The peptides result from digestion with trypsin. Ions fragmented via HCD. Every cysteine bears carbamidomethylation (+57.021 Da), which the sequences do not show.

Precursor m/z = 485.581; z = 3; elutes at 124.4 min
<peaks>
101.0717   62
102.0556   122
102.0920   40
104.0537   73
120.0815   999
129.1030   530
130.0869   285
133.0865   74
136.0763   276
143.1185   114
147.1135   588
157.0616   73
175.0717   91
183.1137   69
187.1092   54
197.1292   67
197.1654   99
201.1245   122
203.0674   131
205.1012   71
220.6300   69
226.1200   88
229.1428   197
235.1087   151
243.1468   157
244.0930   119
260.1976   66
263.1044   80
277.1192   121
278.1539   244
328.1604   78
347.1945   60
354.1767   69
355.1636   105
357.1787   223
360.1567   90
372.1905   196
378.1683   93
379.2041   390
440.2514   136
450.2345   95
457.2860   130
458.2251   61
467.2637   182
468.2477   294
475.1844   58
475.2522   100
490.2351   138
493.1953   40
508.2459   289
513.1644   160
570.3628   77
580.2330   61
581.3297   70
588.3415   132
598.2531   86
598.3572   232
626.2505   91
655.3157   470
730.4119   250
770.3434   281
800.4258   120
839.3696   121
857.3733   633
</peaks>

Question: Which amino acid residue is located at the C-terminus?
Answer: Lysine, i.e. K.

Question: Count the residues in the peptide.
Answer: A total of 12 residues.

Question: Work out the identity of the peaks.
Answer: 147.11: y1; 278.15: y2; 379.20: y3; 508.25: y4; 655.32: y5; 328.16: y5 2+; 770.34: y6; 857.37: y7; 243.15: b2; 372.19: b3; 598.36: b5; 800.43: b7; 129.10: y1-H2O; 130.09: y1-NH3; 490.24: y4-H2O; 839.37: y7-H2O; 226.12: b2-NH3; 354.18: b3-H2O; 355.16: b3-NH3; 467.26: b4-H2O; 468.25: b4-NH3; 581.33: b5-NH3; 570.36: a5; 175.07: SD-CO internal; 183.11: LS-H2O internal; 201.12: LS internal; 203.07: SD internal; 235.11: DF-CO internal; 244.09: NE internal; 263.10: DF internal; 277.12: FE internal; 357.18: NEI internal; 360.16: FET-H2O internal; 378.17: FET internal; 493.20: DFET internal; 102.06: imm. E; 104.05: imm. M; 120.08: imm. F

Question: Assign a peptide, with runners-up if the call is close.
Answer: KNEILSDFETMK
Confidence: 99%

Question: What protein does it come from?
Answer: E3 ubiquitin-protein ligase TRIM13 (TRIM13, O60858), residues 197 to 208.

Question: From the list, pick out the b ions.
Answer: b2, b3, b5 and b7.

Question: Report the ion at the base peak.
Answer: m/z 120.0815: imm. F, the immonium ion of phenylalanine.

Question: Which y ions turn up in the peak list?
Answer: y1, y2, y3, y4, y5, y6 and y7.